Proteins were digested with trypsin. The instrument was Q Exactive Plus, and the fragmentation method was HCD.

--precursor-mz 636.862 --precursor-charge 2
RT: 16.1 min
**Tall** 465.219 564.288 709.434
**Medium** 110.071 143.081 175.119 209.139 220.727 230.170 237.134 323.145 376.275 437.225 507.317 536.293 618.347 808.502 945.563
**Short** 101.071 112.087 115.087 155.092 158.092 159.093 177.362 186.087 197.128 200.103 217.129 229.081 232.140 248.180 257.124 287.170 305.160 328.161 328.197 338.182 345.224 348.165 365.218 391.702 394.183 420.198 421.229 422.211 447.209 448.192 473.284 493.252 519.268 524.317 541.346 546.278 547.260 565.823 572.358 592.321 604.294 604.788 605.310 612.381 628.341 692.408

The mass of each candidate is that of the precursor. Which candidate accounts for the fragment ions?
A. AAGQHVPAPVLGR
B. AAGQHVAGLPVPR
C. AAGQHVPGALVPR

Best fit: A
A count of matched b and y ions gives 15 for A, 11 for B and 12 for C.

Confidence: high, 99%
Interpreted peaks: 101.07 is imm. Q, 110.07 is imm. H, 112.09 is imm. R-NH3, 115.09 is a2, 143.08 is b2, 158.09 is y1-NH3, 175.12 is y1, 186.09 is int(GQ), 197.13 is int(VP), 200.10 is b3, 209.14 is int(HV-CO), 232.14 is y2, 237.13 is int(HV), 257.12 is int(AGQ), 323.15 is int(GQH), 328.16 is b4, 328.20 is y3-NH3, 345.22 is y3, 365.22 is int(VPAP), 394.18 is int(AGQH), 422.21 is int(GQHV), 437.23 is a5, 447.21 is b5-H2O, 448.19 is b5-NH3, 465.22 is b5, 473.28 is y9++, 524.32 is y5-NH3, 536.29 is a6, 541.35 is y5, 546.28 is b6-H2O, 547.26 is b6-NH3, 564.29 is b6, 565.82 is y11++, 612.38 is y6, 628.34 is p-NH3++, 692.41 is y7-NH3, 709.43 is y7, 808.50 is y8, 945.56 is y9